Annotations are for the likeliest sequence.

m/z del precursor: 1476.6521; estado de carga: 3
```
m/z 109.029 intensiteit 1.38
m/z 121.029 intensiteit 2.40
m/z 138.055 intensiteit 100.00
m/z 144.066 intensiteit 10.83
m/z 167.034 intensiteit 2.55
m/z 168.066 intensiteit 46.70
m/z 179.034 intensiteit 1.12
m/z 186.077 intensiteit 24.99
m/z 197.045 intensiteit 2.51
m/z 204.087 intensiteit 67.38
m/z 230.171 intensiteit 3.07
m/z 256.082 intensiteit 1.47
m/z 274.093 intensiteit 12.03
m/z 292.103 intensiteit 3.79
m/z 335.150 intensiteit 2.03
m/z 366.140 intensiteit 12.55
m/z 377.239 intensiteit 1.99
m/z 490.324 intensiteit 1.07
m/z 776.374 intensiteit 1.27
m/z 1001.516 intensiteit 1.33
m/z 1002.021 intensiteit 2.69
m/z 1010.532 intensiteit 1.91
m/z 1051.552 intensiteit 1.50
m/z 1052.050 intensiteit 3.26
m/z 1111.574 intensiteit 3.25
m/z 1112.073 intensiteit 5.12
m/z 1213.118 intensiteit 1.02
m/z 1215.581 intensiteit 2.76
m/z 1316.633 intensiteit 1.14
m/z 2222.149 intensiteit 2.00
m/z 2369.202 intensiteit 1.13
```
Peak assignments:
138.055 → oxonium HexNAc fragment
144.066 → oxonium HexNAc fragment
168.066 → oxonium HexNAc-2H2O
186.077 → oxonium HexNAc-H2O
204.087 → oxonium HexNAc
230.171 → whole tag
274.093 → oxonium NeuAc-H2O
292.103 → oxonium NeuAc
335.150 → y2
366.140 → oxonium HexHexNAc
377.239 → b1
490.324 → b2
776.374 → y6
1111.574 → Y1^2+
1112.073 → Y1^2+ iso1
1213.118 → Y2^2+
1215.581 → y10
1316.633 → y11
2222.149 → Y1
Call: [+229.1629]-FLNVTPNVEVNVEC[+57.0215]R plus an N-glycan near 2409 Da; its composition is open, probability 0.90
Measured neutral mass: 4426.934 Da

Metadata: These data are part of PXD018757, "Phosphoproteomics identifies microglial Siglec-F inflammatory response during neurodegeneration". Sample from Mus musculus. Recorded for this sample: method: TMT labelled, phosphopeptide enrichment, LC-MS/MS. Digestion enzyme: trypsin. The spectra were recorded with HCD fragmentation.